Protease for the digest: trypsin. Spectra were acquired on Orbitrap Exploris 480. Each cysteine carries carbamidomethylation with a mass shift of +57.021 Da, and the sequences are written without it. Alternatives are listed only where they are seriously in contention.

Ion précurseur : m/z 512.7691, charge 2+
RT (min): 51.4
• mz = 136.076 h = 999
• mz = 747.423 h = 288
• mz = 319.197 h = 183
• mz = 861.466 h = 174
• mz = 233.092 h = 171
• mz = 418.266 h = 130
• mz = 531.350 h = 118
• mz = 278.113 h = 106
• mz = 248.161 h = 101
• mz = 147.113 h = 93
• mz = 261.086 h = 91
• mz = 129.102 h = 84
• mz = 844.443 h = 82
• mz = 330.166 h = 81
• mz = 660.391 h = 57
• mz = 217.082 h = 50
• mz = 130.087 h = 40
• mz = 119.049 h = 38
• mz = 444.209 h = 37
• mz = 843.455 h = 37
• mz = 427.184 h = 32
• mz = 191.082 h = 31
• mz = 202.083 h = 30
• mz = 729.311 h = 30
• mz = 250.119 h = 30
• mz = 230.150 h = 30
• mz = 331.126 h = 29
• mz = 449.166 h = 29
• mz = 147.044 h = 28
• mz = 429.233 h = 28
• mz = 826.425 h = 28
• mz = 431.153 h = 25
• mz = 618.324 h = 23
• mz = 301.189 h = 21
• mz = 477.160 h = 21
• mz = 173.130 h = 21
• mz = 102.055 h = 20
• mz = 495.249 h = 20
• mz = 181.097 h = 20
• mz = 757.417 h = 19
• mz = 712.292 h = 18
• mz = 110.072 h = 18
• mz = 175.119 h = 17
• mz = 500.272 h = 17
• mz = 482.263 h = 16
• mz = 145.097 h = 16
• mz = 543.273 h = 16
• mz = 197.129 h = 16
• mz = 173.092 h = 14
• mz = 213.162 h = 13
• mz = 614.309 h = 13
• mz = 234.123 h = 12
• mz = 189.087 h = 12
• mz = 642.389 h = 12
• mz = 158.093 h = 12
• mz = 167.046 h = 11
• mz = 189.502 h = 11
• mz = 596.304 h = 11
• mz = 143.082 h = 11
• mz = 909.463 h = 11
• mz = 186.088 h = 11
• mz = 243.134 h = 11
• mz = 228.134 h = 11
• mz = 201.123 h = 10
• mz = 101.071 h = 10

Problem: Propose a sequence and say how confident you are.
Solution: YNSELVATK
Assignment confidence: 99%

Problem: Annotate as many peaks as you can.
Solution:
imm(Y) 136.076
y7 747.423
y3 319.197
y8 861.466
y4 418.266
y5 531.350
b2 278.113
y2 248.161
y1 147.113
b2-NH3 261.086
y1-H2O 129.102
y8-NH3 844.443
internal-SEL 330.166
y6 660.391
internal-SE 217.082
y1-NH3 130.087
internal-NSEL 444.209
y8-H2O 843.455
internal-NS 202.083
a2 250.119
y2-H2O 230.150
internal-NSE 331.126
internal-SELV 429.233
y3-H2O 301.189
b4-NH3 477.160
imm(E) 102.055
internal-AT-CO 145.097
internal-AT 173.092
internal-SE-CO 189.087
internal-EL 243.134
y4-NH3^2 201.123